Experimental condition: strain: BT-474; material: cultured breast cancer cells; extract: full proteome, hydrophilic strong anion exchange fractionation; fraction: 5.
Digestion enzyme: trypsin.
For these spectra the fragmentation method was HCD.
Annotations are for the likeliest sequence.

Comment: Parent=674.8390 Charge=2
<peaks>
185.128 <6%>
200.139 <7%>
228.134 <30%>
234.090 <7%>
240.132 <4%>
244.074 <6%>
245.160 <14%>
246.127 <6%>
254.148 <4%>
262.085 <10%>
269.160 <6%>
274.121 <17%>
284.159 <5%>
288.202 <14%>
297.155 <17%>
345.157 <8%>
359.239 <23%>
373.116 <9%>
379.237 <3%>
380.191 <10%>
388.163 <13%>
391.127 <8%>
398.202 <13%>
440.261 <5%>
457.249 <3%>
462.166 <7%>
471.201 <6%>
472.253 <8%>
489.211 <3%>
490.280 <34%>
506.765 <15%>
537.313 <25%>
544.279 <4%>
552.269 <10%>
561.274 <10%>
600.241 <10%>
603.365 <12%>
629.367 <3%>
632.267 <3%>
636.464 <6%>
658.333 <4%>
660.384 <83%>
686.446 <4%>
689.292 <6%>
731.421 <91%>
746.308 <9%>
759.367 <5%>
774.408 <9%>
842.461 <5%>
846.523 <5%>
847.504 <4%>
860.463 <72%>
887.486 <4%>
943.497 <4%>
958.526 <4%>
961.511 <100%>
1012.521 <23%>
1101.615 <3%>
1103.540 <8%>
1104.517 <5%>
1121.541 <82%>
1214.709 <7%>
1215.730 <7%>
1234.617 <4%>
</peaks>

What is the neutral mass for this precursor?
Multiplying (m/z − 1.00728) by 2 gives a neutral mass of 1347.663 Da.

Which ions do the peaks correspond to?
y2	288.202
y3	359.239
y4	490.280
y5	603.365
y6	660.384
y7	731.421
y8	860.463
y9	961.511
y10	1121.541
y10++	561.274
y11	1234.617
b2	228.134
b3	388.163
b4	489.211
b6	689.292
b7	746.308
y9-H2O	943.497
y9-H2O++	472.253
y10-H2O	1103.540
y10-NH3	1104.517
y10-H2O++	552.269
b4-H2O	471.201
b5-H2O	600.241
a2	200.139
internal AL	185.128
internal C(cam)T-CO	234.090
internal C(cam)T-H2O	244.074
internal IC(cam)-CO	246.127
internal C(cam)T	262.085
internal IC(cam)	274.121
internal C(cam)TE-H2O	373.116
internal C(cam)TE	391.127
internal C(cam)TEA	462.166

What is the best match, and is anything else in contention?
1) (carb)-AIC(cam)TEAGLMALR [confident]